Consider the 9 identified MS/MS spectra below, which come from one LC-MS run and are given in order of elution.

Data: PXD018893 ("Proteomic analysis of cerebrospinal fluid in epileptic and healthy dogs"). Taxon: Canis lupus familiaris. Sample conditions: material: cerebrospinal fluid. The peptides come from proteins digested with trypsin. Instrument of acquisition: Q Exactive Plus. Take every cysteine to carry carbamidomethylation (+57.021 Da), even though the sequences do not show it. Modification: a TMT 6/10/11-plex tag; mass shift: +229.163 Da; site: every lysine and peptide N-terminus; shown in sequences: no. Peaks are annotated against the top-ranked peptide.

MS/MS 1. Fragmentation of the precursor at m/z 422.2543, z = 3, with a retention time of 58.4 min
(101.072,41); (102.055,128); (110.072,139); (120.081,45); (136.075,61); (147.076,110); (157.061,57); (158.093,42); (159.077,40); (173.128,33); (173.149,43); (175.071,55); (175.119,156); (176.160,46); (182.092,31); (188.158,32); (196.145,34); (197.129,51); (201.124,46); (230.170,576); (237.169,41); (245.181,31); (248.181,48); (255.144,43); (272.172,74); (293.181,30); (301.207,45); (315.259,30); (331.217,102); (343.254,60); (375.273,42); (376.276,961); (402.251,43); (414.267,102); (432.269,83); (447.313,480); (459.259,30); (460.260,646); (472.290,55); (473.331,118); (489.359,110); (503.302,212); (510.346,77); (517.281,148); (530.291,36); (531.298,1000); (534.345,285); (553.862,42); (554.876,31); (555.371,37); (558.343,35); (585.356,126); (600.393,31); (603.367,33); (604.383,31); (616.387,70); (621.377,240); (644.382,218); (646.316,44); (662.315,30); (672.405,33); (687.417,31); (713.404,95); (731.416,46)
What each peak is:
b3 531.298
y1 376.276
b2 460.260
tag ion 230.170
y2 447.313
y3 534.345
y4 621.377
b4 644.382
a3 503.302
E immonium 102.055
int. SS-CO 147.076
b1 331.217
b5-H2O 713.404
a2 432.269
a4 616.387
int. SS-H2O 157.061
int. SS 175.071
int. LS 201.124
b5 731.416
int. SA 159.077
int. LS-CO 173.128
y4-H2O 603.367
y7-NH3++ 459.259
Top candidate: TEALSSAK
Match confidence: almost certain, 99%
Cleavages seen: 7 of 7; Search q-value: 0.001; Residues whose order the peaks leave open: none

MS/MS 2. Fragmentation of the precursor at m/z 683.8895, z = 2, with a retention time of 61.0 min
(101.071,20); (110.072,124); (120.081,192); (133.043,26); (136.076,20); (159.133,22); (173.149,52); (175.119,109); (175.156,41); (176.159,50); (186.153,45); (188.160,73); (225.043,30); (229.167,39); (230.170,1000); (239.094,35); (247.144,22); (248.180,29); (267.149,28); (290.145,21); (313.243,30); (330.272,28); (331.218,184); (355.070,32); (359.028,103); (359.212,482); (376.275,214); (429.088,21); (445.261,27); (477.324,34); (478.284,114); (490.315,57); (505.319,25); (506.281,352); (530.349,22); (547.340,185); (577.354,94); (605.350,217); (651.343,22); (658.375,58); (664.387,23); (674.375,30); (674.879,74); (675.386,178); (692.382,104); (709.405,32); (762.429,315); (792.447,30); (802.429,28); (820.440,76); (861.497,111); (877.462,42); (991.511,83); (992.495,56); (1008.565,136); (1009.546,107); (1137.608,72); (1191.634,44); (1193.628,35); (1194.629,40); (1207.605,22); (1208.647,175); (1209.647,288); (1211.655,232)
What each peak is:
tag ion 230.170
b1 359.212
b2 506.281
y5 762.429
b3 605.350
y1 376.275
F immonium 120.081
y3 547.340
a1 331.218
y7 1008.565
a2 478.284
y6 861.497
b4 692.382
a3 577.354
b7 991.511
b5 820.440
parent-H2O++ 674.879
y4-NH3 658.375
y2 490.315
b6 877.462
b4-H2O 674.375
a5 792.447
b5-H2O 802.429
a4 664.387
int. FV 247.144
Q immonium 101.071
Top candidate: EFVSQGNK
Match confidence: almost certain, 99%
Cleavages seen: 7 of 7; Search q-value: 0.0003; Residues whose order the peaks leave open: none

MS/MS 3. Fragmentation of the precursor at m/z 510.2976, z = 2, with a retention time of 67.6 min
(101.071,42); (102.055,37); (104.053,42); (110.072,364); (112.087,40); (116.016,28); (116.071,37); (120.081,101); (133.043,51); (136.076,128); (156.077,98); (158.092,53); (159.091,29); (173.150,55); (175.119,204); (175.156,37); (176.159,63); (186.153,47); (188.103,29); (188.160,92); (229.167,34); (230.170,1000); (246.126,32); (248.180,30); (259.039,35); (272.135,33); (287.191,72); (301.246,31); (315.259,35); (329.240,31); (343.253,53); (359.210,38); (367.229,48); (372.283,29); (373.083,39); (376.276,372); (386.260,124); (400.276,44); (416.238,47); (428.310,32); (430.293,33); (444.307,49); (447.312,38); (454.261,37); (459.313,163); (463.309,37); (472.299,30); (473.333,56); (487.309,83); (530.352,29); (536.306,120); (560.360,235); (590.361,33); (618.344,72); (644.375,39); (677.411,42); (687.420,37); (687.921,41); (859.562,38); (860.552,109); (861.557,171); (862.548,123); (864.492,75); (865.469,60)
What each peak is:
tag ion 230.170
y1 175.119
a3 459.313
b3 487.309
b4 618.344
b1 287.191
y1-NH3 158.092
b2 400.276
M immonium 104.053
R-NH3 immonium 112.087
y2-NH3 272.135
a2 372.283
Top candidate: GISMLNR
Match confidence: highly likely, 90%
Cleavages seen: 5 of 6; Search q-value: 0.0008; Residues whose order the peaks leave open: L5-N6

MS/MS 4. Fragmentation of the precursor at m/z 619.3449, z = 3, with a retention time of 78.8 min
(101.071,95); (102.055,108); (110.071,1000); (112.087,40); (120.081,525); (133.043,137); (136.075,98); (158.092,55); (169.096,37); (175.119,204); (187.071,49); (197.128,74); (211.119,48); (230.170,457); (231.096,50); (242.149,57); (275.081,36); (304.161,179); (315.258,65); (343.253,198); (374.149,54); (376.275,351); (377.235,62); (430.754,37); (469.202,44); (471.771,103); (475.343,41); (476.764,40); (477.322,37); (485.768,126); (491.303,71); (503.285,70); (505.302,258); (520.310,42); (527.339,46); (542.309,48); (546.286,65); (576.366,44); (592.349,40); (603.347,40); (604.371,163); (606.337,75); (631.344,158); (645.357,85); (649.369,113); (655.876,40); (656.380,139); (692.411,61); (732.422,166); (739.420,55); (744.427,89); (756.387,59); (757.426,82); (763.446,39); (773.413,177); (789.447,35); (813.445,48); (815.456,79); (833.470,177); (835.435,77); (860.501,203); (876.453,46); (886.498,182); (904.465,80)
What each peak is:
H immonium 110.071
F immonium 120.081
tag ion 230.170
y1 175.119
y7 886.498
y2 304.161
y6 773.413
b5 833.470
b4 732.422
b6++ 485.768
E immonium 102.055
Q immonium 101.071
y5 645.357
b5-H2O 815.456
b8++ 606.337
y4 546.286
b1 377.235
y6-NH3 756.387
int. LQ 242.149
y1-NH3 158.092
b7++ 542.309
a3 576.366
R-NH3 immonium 112.087
b9++ 655.876
b6-H2O++ 476.764
Top candidate: FQVQTHLQVIEER
Match confidence: almost certain, 99%
Cleavages seen: 9 of 12; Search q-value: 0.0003; Residues whose order the peaks leave open: Q2-Q4, I10-E11

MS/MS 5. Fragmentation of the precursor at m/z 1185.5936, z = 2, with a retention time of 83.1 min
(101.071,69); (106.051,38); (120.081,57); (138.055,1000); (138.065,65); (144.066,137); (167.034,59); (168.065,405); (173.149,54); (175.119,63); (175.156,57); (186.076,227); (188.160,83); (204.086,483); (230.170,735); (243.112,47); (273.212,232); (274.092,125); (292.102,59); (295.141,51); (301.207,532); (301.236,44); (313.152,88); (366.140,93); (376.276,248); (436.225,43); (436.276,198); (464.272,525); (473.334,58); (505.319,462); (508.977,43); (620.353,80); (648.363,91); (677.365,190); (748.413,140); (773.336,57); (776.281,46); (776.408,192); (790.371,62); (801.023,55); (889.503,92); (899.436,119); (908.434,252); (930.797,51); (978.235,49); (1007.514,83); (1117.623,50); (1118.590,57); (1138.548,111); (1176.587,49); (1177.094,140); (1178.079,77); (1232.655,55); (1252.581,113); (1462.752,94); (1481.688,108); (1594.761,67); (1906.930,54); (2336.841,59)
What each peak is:
tag ion 230.170
b1 301.207
b2 464.272
y2 505.319
y6 908.434
y1 376.276
a1 273.212
a2 436.276
b5 776.408
y4 677.365
y5 748.413
parent-NH3++ 1177.094
y9 1252.581
y8 1138.548
y11 1481.688
b11 1462.752
b6 889.503
b4 648.363
int. PSQ 313.152
y7 1007.514
y3 620.353
Q immonium 101.071
y12 1594.761
b8 1118.590
b9 1232.655
y15 1906.930
int. PSQ-H2O 295.141
parent-H2O++ 1176.587
Top candidate: AYPSQITQNMVCAGDEK
Match confidence: almost certain, 99%
Cleavages seen: 14 of 16; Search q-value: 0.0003; Residues whose order the peaks leave open: P3-S4, T7-Q8

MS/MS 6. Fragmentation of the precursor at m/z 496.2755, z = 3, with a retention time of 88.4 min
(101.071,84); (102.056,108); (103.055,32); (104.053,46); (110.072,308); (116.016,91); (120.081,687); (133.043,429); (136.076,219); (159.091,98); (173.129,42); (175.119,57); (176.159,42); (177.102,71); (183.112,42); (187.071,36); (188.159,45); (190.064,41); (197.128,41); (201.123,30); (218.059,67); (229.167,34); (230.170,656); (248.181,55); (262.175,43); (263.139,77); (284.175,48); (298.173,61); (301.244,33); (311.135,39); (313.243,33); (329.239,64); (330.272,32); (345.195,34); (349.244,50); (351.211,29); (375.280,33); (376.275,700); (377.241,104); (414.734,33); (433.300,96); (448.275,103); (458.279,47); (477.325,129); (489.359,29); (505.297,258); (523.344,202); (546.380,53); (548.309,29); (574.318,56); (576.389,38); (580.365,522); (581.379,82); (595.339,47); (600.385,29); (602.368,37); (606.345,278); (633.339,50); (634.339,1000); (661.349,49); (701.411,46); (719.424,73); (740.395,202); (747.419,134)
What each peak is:
b4 634.339
y1 376.275
F immonium 120.081
tag ion 230.170
y3 580.365
C(cam) immonium 133.043
a4 606.345
b3 505.297
y2 523.344
y4 740.395
b5 747.419
E immonium 102.056
b1 377.241
b2 448.275
a5 719.424
int. CG 218.059
a1 349.244
y2++ 262.175
int. CG-CO 190.064
int. GE 187.071
Top candidate: FAGEICGFK
Match confidence: almost certain, 99%
Cleavages seen: 8 of 8; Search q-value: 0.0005; Residues whose order the peaks leave open: none

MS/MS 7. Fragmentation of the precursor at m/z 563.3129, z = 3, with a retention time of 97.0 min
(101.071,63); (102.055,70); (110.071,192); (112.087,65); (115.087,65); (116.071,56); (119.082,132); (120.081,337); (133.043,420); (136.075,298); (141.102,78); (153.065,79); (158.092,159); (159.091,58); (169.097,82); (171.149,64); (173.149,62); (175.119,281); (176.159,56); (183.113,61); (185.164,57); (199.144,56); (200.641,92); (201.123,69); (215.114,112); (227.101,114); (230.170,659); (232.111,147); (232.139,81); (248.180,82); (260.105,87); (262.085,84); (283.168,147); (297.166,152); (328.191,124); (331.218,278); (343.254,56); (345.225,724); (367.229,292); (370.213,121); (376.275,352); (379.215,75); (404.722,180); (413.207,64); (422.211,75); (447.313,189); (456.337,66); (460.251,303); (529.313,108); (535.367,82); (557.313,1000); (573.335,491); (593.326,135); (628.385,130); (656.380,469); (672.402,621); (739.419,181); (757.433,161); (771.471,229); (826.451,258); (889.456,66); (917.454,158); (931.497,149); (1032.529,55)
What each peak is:
b3 557.313
y3 345.225
tag ion 230.170
y6 672.402
y5 573.335
b4 656.380
C(cam) immonium 133.043
y4 460.251
y1 175.119
b1 331.218
y7 771.471
b5-H2O 739.419
b5 757.433
y1-NH3 158.092
b6 917.454
y8 931.497
int. CV-CO 232.111
a4 628.385
y6-NH3++ 328.191
int. PE 227.101
y2-NH3 215.114
a3 529.313
int. CV 260.105
int. TC 262.085
y2 232.139
E immonium 102.055
int. VT 201.123
R-NH3 immonium 112.087
int. VV-CO 171.149
int. VT-H2O 183.113
int. VV 199.144
Top candidate: TPEVTCVVLDLGR
Match confidence: almost certain, 99%
Cleavages seen: 11 of 12; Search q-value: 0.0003; Residues whose order the peaks leave open: P2-E3

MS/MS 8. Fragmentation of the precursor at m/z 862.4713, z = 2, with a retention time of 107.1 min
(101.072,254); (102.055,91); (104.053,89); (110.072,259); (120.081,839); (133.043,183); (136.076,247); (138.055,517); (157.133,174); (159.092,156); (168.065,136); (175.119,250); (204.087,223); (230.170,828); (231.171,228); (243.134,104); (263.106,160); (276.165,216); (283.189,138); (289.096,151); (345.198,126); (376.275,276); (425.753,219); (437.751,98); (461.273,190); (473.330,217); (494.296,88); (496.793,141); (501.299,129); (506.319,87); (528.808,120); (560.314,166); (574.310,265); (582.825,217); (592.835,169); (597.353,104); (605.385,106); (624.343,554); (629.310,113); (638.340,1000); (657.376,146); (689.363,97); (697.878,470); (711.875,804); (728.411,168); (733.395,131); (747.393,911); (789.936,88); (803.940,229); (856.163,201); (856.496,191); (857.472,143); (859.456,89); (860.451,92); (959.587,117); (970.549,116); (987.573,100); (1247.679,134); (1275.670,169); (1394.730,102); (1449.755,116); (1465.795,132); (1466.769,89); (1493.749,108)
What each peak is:
b8++ 638.340
b10++ 747.393
F immonium 120.081
tag ion 230.170
b9++ 711.875
b7++ 574.310
Q immonium 101.072
Y immonium 136.076
b11++ 803.940
y2 231.171
b5-H2O 856.496
C(cam) immonium 133.043
b8 1275.670
y5-NH3 560.314
int. CQ 289.096
b5-NH3 857.472
a8 1247.679
b2 501.299
b1 345.198
b6-NH3 970.549
b3-NH3 597.353
b6++ 494.296
Top candidate: DRLPYICQFAIV
Match confidence: almost certain, 99%
Cleavages seen: 8 of 11; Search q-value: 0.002; Residues whose order the peaks leave open: L3-I6

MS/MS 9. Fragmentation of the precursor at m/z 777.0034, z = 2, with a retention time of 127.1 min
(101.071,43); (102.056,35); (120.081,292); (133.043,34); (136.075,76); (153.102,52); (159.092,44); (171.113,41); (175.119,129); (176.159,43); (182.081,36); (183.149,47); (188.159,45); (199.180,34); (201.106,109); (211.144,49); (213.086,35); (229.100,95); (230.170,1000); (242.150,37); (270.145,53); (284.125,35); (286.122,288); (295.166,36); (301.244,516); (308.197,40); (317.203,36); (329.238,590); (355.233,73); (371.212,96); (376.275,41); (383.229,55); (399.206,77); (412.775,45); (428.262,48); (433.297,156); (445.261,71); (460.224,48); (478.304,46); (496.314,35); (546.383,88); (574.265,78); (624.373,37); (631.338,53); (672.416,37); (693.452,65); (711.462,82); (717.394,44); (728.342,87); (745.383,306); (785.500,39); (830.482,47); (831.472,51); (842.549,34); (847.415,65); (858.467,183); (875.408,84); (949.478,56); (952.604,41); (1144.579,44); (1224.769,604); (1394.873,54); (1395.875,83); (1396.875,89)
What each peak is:
tag ion 230.170
y11 1224.769
b1 329.238
a1 301.244
y1 175.119
b5 711.462
int. LLQ 355.233
b5-H2O 693.452
int. PTAL 383.229
int. PTA 270.145
y7-H2O++ 412.775
Q immonium 101.071
b7 952.604
int. PTALLQ 624.373
int. PTALL 496.314
y7 842.549
Top candidate: VPTALLQLLLSR
Match confidence: highly likely, 90%
Cleavages seen: 4 of 11; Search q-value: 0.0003; Residues whose order the peaks leave open: P2-L5, L6-Q7, L8-S11